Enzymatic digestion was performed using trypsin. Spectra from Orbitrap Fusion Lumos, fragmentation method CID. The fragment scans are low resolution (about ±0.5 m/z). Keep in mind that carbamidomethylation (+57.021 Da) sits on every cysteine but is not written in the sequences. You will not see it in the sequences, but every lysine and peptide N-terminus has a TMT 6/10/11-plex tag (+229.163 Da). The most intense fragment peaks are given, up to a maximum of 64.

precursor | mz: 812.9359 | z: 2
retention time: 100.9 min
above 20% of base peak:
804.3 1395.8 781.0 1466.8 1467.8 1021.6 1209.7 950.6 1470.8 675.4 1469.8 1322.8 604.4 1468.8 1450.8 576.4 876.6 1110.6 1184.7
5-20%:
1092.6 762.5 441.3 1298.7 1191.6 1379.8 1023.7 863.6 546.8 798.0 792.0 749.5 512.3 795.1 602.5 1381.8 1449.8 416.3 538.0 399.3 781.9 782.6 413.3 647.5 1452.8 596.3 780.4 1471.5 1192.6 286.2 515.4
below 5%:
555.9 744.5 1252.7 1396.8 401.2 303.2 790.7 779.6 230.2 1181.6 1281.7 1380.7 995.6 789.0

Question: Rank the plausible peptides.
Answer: PNYASNFSVIGAR (99%)

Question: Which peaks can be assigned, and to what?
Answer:
286.2 → y3-NH3
303.2 → y3
399.3 → y4-NH3
413.3 → a2
416.3 → y4
441.3 → b2
515.4 → y5
576.4 → a3
602.5 → y6
604.4 → b3
647.5 → a4
675.4 → b4
744.5 → b5-H2O
749.5 → y7
762.5 → b5
804.3 → precursor-H2O++
863.6 → y8
876.6 → b6
950.6 → y9
995.6 → a7
1021.6 → y10
1023.7 → b7
1092.6 → b8-H2O
1110.6 → b8
1181.6 → a9
1184.7 → y11
1191.6 → b9-H2O
1209.7 → b9
1281.7 → y12-NH3
1298.7 → y12
1322.8 → b10
1379.8 → b11
1380.7 → b11 13C
1450.8 → b12

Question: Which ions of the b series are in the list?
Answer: b2, b3, b4, b5, b6, b7, b8, b9, b10, b11 and b12.

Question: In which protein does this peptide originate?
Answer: Cyclin-G-associated kinase (GAK, O14976), residues 1147 to 1159.

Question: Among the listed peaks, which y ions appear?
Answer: y3, y4, y5, y6, y7, y8, y9, y10, y11 and y12.